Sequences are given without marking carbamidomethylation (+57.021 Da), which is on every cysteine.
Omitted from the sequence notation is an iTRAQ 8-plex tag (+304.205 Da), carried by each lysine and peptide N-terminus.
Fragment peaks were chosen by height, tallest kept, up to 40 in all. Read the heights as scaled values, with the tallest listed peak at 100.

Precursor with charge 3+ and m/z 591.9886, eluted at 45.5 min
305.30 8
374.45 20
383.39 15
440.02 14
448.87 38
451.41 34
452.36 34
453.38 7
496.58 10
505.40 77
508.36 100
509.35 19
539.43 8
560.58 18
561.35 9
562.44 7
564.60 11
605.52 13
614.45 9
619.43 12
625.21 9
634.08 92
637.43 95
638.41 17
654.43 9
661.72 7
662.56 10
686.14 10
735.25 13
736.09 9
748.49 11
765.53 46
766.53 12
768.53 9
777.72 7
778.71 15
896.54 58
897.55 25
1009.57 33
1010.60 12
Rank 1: FSDNQLQEGK
Match confidence: confident, 99%
Mods: only the fixed ones
Molecular formula: C63[13C]14H124N20[15N]2O25
Monoisotopic mass: 1772.9518 Da
Matched intensity: 83%
Backbone bonds with an ion: 9 of 9
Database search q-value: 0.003
Protein match: Transgelin-2 (Tagln2, Q5XFX0)
Protein positions: 162-171
Order not shown by the fragments: none
Marked peaks: 508.36 y2+ | 637.43 y3+ | 634.08 b8++ | 505.40 b6++ | 896.54 b5+ | 765.53 y4+ | 448.87 b5++ | 452.36 b1+ | 451.41 y1+ | 1009.57 b6+ | 897.55 b5+ M+1 | 509.35 y2+ M+1 | 638.41 y3+ M+1 | 383.39 y4++ | 440.02 y5++ or b5-H2O++ | 619.43 y3-H2O+ | 766.53 y4+ M+1 | 1010.60 b6+ M+1 | 748.49 y4-NH3+ | 662.56 b9++ | 654.43 b3+ | 768.53 b4+ | 539.43 b2+ | 453.38 b1+ M+1 | 661.72 y9++

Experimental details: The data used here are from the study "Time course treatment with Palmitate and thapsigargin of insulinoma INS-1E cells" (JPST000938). Sampled organism(s): Rattus rattus. Proteins were proteolysed with trypsin. Acquisition: CID on LTQ Orbitrap Velos. Fragments were measured at unit resolution, so match them within 0.5 m/z.